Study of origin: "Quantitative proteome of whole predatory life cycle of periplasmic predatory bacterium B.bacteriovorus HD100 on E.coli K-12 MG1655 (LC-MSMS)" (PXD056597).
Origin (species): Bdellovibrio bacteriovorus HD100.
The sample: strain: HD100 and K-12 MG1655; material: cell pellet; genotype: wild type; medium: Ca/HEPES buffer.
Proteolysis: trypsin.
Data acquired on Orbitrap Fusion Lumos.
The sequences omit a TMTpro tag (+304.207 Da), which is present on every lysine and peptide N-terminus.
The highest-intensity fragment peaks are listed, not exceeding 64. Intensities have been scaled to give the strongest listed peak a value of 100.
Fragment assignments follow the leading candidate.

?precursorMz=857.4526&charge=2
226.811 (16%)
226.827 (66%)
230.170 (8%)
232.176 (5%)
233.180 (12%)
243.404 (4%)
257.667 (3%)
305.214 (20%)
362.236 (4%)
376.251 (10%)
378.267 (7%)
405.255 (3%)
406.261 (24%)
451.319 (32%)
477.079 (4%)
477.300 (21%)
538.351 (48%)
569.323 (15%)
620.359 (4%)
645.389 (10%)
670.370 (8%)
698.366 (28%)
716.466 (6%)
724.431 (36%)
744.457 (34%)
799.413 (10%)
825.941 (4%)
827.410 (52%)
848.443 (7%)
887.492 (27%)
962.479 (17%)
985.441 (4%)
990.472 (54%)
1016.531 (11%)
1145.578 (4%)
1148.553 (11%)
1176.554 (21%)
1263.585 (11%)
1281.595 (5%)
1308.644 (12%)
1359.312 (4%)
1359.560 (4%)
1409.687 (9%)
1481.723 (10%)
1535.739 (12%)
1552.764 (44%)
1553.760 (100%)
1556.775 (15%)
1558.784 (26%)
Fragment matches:
305.214 whole tag
378.267 a1
406.261 b1
451.319 y1
538.351 y2
569.323 b2
670.370 a3
698.366 b3
724.431 y3
799.413 a4
827.410 b4
848.443 precursor-H2O++
887.492 y4
962.479 a5
990.472 b5
1016.531 y5
1145.578 y6
1148.553 a6
1176.554 b6
1263.585 b7
1308.644 y7
Peptide call: TYEEYWSK
Est. probability: 99%
Modified residues: only the fixed ones | Chemical formula: C68[13C]14H118N12[15N]4O23 | Error: -0.0 ppm | Intensity explained: 51% | Bonds covered: 7 of 7 | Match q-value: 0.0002 | From protein: protein-glutamate O-methyltransferase (cheR, Q6MHS2)